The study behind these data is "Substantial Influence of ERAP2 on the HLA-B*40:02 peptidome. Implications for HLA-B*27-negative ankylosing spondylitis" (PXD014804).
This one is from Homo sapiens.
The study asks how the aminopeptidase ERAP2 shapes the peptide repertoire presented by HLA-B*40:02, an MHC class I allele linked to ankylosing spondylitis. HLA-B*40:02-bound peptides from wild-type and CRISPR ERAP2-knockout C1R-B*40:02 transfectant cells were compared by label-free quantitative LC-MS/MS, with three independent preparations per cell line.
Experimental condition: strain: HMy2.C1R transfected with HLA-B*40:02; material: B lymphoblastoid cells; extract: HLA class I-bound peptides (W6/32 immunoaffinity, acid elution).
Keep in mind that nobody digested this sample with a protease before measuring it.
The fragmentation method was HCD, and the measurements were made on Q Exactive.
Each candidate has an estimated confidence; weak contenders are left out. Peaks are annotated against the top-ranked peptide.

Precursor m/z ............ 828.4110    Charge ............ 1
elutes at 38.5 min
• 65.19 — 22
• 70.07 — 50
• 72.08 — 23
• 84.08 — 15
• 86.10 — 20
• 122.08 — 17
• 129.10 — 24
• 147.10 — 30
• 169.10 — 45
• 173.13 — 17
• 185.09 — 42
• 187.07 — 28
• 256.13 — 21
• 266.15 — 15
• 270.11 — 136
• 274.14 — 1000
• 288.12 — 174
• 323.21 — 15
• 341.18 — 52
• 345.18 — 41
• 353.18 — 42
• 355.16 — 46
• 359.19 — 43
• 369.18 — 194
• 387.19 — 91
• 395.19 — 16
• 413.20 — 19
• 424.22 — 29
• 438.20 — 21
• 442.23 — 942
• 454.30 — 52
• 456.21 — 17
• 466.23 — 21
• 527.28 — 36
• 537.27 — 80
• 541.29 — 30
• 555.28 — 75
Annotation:
- imm(P), 70.07
- imm(V), 72.08
- PA internal, 169.10
- PS internal, 185.09
- b2+, 187.07
- y3-H2O+, 256.13
- PAP internal, 266.15
- y3+, 274.14
- b3+, 288.12
- y4+, 345.18
- PAPS internal, 353.18
- a4+, 359.19
- b4-H2O+, 369.18
- b4+, 387.19
- y5-H2O+, 424.22
- y5+, 442.23
- b5-H2O+, 466.23
- a6+, 527.28
- b6-H2O+, 537.27
- y6+, 541.29
- b6+, 555.28
Candidate: GETVPAPSA
Reliability: secure
Mods: none
Monoisotopic mass: 827.4025 Da
Precursor error: +1.5 ppm
Explained intensity: 85%
Bond coverage: 5 of 8
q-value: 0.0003
Taxon: Homo sapiens
Observed mass: 827.404 Da
Order taken from the database: G1-E2, P7-A9